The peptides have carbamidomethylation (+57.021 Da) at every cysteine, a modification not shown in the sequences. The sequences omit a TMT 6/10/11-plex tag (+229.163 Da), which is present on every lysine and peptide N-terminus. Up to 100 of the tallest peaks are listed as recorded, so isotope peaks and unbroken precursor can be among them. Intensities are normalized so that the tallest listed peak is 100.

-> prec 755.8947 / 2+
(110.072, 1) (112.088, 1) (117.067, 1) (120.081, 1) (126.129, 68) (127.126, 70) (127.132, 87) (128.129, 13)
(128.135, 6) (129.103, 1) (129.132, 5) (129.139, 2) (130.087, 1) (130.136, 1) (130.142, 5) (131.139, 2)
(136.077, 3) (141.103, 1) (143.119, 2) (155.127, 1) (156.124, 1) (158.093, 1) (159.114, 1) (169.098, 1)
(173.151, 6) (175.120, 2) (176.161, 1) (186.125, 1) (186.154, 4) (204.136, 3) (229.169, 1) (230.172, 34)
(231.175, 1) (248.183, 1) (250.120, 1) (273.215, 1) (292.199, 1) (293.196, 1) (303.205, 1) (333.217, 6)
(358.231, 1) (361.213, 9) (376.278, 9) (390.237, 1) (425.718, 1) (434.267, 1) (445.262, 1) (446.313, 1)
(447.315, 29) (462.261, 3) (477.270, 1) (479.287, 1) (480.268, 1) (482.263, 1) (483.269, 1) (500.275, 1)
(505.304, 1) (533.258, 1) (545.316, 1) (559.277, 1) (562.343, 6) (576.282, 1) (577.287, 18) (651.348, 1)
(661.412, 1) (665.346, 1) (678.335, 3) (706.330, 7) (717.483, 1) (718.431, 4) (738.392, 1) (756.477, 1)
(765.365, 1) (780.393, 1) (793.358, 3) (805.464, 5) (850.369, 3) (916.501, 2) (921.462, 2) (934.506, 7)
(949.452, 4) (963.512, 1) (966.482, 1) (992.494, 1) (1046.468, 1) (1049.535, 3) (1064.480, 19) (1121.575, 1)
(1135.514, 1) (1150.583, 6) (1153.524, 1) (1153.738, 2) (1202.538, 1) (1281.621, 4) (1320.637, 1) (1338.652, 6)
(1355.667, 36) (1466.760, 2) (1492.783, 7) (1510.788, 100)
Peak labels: 376.278 is y1; 447.315 is y2; 562.343 is y3; 661.412 is y4; 718.431 is y5; 805.464 is y6; 934.506 is y7; 1049.535 is y8; 1150.583 is y9; 361.213 is b1; 462.261 is b2; 577.287 is b3; 706.330 is b4; 793.358 is b5; 949.452 is b7; 1064.480 is b8; 1135.514 is b9; 545.316 is y3-17; 916.501 is y7-18; 559.277 is b3-18; 1046.468 is b8-18; 333.217 is a1; 434.267 is a2; 678.335 is a4; 765.365 is a5; 921.462 is a7; 1510.788 is parent; 230.172 is intact tag; 126.129 is reporter ion; 127.126 is reporter ion; 127.132 is reporter ion; 128.129 is reporter ion; 128.135 is reporter ion; 129.132 is reporter ion; 129.139 is reporter ion; 130.136 is reporter ion; 130.142 is reporter ion; 131.139 is reporter ion; 231.175 is intact tag isotope
Candidates, best first:
  MTDESGVDAK: 99%
Elemental formula: C57[13C]8H109N13[15N]2O23S
Monoisotopic mass: 1509.7751 Da
Precursor error: -0.1 ppm
Matched intensity: 82%
Backbone bonds with an ion: 9 of 9
Organism: Cupriavidus necator
Precursor neutral mass: 1509.775 Da
Residues the ladder does not order: none

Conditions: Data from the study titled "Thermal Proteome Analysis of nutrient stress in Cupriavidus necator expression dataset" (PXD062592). Species of origin: Cupriavidus necator H16. Sample conditions: strain: H16; material: cells. Enzyme used for proteolysis: trypsin. The measurements were made on Q Exactive. Fragment m/z values are singly charged equivalents where a charge could be assigned, and as recorded otherwise.